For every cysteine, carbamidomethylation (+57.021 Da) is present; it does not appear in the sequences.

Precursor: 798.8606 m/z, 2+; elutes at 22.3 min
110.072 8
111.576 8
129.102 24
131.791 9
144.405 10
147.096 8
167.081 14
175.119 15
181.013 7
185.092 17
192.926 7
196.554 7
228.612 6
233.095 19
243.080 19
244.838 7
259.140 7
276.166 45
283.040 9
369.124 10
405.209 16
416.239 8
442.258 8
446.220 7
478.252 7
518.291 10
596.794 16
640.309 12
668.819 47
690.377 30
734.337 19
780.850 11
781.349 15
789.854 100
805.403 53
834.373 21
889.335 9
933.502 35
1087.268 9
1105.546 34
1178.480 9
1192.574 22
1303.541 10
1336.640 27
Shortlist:
1) EMGSSGDKDTALETR (secure)
Mods: none
Monoisotopic mass: 1595.7097 Da
Precursor mass error: -1.9 ppm
Explained intensity: 69%
Bond coverage: 12 of 14
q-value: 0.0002
Protein match: Bifunctional purine biosynthesis protein ATIC (ATIC, A0A671X2J0)
Protein positions: 166-180
Organism: Sparus aurata
Observed mass: 1595.707 Da
Residues whose order the peaks leave open: G6-D7, T10-A11
Peak annotations: 789.854 = p-H2O++; 805.403 = y7+; 668.819 = y13++; 276.166 = y2+; 933.502 = y8+; 1105.546 = y10+; 690.377 = y6+; 1336.640 = y13+; 1192.574 = y11+; 233.095 = a2+; 734.337 = y14++; 243.080 = b2-H2O+; 596.794 = y11++; 405.209 = y3+; 175.119 = y1+; 640.309 = y12++; 1303.541 = b13-H2O+; 518.291 = y4+; 889.335 = b9-H2O+; 259.140 = y2-NH3+

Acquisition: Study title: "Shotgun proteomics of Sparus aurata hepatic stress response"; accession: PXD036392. The sample analysed here came from Sparus aurata. Sample details: material: liver; trial: net handling; time: 45 days. The protease here was trypsin. MS instrument: Q Exactive.